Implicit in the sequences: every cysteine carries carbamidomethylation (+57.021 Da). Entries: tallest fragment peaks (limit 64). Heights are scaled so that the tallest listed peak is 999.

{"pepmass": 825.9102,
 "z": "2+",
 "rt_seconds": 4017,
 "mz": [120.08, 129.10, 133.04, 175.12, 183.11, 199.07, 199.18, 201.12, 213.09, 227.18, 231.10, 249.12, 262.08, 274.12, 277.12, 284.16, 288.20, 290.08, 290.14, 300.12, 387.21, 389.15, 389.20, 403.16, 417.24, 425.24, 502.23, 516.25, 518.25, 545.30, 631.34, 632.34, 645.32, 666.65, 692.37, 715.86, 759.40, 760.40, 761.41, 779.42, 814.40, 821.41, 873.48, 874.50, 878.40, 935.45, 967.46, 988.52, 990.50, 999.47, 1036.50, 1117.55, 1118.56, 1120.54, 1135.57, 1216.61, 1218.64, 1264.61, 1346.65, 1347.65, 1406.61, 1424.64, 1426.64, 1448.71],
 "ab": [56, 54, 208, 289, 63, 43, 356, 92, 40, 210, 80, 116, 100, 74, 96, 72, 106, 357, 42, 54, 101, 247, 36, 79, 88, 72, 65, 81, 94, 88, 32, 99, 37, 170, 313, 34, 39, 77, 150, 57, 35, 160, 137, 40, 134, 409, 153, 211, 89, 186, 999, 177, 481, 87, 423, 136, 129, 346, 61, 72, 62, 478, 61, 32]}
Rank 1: IICEVTNEFQEIR - 99%
Modifications: only the fixed ones
Elemental formula: C71H115N19O24S
Calculated monoisotopic mass: 1649.8083 Da
Precursor mass error: -1.5 ppm
Intensity explained: 63%
Cleavages seen: 11 of 12
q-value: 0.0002
Source protein: GH11924p (Dmel\CG13326, Q7JYM7)
Protein positions: 216-228
Measured neutral mass: 1649.806 Da
Interpreted peaks:
120.08: immonium F
133.04: immonium C(cam)
175.12: y1
183.11: VT-H2O internal
199.18: a2
201.12: VT internal
227.18: b2
249.12: EF-CO internal
262.08: CE-CO internal
274.12: IC internal
277.12: EF internal
288.20: y2
290.08: CE internal
387.21: b3
389.15: CEV internal
403.16: ICE internal
417.24: y3
502.23: ICEV internal
516.25: b4
545.30: y4
692.37: y5
821.41: y6
935.45: y7
1036.50: y8
1135.57: y9
1264.61: y10
1424.64: y11

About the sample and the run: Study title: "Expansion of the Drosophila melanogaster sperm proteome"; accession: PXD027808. Sample species: Drosophila melanogaster. Proteomic analysis of sperm isolated from seminal vesicles of Drosophila melanogaster males to expand the sperm proteome. Sperm came from 7-day-old virgin and mated males, about 300 males pooled per replicate, with two biological replicates per condition planned. Recorded for this sample: strain: w1118; material: sperm from seminal vesicles; time: 7 days old; medium: cornmeal medium. Proteins were subjected to digestion with trypsin. Recorded on Q Exactive.